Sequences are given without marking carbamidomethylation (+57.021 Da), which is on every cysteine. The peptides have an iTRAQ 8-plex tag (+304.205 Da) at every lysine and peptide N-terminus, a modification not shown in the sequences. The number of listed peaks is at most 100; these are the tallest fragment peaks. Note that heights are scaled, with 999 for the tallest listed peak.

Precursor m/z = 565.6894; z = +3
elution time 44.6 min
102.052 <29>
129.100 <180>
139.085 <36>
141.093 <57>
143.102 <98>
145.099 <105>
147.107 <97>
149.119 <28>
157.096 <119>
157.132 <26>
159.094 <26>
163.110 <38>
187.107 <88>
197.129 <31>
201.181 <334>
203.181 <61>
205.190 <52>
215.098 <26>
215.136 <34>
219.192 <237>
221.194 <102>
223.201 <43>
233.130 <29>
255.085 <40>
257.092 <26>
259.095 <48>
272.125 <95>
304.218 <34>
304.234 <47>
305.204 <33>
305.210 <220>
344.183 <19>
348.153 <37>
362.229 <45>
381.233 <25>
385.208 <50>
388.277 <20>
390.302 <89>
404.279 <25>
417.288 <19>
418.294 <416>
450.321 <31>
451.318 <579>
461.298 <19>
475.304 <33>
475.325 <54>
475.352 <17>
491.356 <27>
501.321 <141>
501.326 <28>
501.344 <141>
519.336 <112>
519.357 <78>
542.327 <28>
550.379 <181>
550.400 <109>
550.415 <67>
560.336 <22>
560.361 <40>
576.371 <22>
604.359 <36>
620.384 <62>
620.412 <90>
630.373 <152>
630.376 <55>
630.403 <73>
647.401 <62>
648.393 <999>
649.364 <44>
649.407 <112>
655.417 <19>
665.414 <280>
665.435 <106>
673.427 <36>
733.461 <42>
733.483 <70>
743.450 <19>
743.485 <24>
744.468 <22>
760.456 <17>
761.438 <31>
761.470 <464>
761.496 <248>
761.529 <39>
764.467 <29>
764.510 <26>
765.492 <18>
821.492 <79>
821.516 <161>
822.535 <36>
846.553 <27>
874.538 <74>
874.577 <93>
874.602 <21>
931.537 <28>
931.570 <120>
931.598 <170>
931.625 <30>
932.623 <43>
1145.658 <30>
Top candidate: LTELLGVDVK
ID confidence: firm, 99%
Chemical formula: C63[13C]14H135N17[15N]2O22
Calculated monoisotopic mass: 1694.0439 Da
Mass error: +1.4 ppm
Cleavages seen: 9 of 9
Observed mass: 1694.046 Da
Order not shown by the fragments: none
Peak annotations: y1 +K = 451.318, y2 +V = 550.379, y3 +D = 665.414, y4 +V = 764.467, y5 +G = 821.492, b1 +L = 418.294, b2 +T = 519.336, b3 +E = 648.393, b4 +L = 761.470, b5 +L = 874.538, b6 +G = 931.570, b8 +VD = 1145.658, y3-H2O = 647.401, b2-H2O = 501.326, b3-H2O = 630.376, b4-H2O = 743.450, a1 = 390.302, a2 = 491.356, a3 = 620.384, a5 = 846.553, internal GV-CO = 129.100, internal GV = 157.096, internal GVD = 272.125, internal LGVD = 385.208, tag ion = 305.210

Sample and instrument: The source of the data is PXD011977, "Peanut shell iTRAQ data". organism=Arachis hypogaea. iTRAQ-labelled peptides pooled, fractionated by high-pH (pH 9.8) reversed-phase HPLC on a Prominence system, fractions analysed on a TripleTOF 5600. Experimental condition: run type: fraction series; material: shell; extract: high-pH reversed-phase peptide fraction; itraq channels: mixed treatment conditions. Protease used: trypsin. Spectra were acquired on TripleTOF 5600.